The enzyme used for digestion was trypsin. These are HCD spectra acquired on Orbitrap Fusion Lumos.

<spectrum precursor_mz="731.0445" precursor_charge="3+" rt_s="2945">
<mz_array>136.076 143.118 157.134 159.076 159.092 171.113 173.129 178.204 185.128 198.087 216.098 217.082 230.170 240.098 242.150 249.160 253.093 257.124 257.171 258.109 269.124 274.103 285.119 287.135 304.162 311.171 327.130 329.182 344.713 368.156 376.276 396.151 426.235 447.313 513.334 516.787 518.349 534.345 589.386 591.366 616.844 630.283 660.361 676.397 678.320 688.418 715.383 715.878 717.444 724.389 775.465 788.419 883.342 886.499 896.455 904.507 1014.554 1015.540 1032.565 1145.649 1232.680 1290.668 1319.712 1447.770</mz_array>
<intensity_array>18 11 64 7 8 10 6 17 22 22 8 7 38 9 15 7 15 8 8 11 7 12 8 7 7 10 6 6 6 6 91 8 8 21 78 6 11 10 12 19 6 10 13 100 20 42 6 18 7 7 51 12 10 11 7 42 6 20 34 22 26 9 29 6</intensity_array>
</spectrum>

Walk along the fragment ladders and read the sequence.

The 3+ precursor at m/z 731.0445 corresponds to a neutral mass of 2190.112 Da.

For the y series, read from the C-terminus and start from water plus a proton (19.018):
y1 376.276: +357.258 = K(+229.16)
y2 513.334: +137.058 = H
y3 676.397: +163.063 = Y
y4 775.465: +99.068 = V
y5 904.507: +129.042 = E
y6 1032.565: +128.058 = Q
y7 1145.649: +113.084 = L/I
y8 1232.680: +87.031 = S
y9 1319.712: +87.032 = S
y10 1447.770: +128.058 = Q
Going from the last y ion to the whole peptide (MH+): 743.35 = an unread stretch

From the N-terminus, the b series, with one proton (1.007) as its origin:
b2 185.128: +184.121 = a gap consistent with A + L/I
b3 242.150: +57.022 = G
b4 329.182: +87.032 = S

From b 329.182, y 1447.770 and the neutral mass: 415.17 = an unread stretch

Sequence with mass gaps: [184.121]GS[415.17]QSSLQEVYHK(+229.16). Leu and Ile weigh the same, so both are written L.

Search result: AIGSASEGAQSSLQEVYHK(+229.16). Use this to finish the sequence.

The gap of 184.121 is AI, calculated 184.121.
The gap of 415.17 is ASEGA, calculated 415.170.
Whole peptide: calculated 2190.112 Da, measured 2190.112.

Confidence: very high, 99%
Fragment ions: 376.28 is y1 +K(+229.16), 513.33 is y2 +H, 257.17 is y2 2+, 676.40 is y3 +Y, 775.47 is y4 +V, 904.51 is y5 +E, 1032.57 is y6 +Q, 516.79 is y6 2+, 1145.65 is y7 +L, 1232.68 is y8 +S, 616.84 is y8 2+, 1319.71 is y9 +S, 660.36 is y9 2+, 1447.77 is y10 +Q, 724.39 is y10 2+, 788.42 is y12 2+ +GA, 896.46 is y14 2+ +SE, 185.13 is b2 +AI, 242.15 is b3 +G, 329.18 is b4 +S, 886.50 is y5-H2O, 1014.55 is y6-H2O, 1015.54 is y6-NH3, 715.38 is y10-H2O 2+, 715.88 is y10-NH3 2+, 311.17 is b4-H2O, 157.13 is a2, 143.12 is int. IG-CO, 159.08 is int. SA, 171.11 is int. IG, 198.09 is int. QS-H2O, 216.10 is int. QS, 217.08 is int. SE, 240.10 is int. QE-H2O, 257.12 is int. GAQ, 258.11 is int. QE, 269.12 is int. AQS-H2O, 274.10 is int. SEG, 287.14 is int. AQS, 136.08 is Y immonium, 230.17 is cleaved tag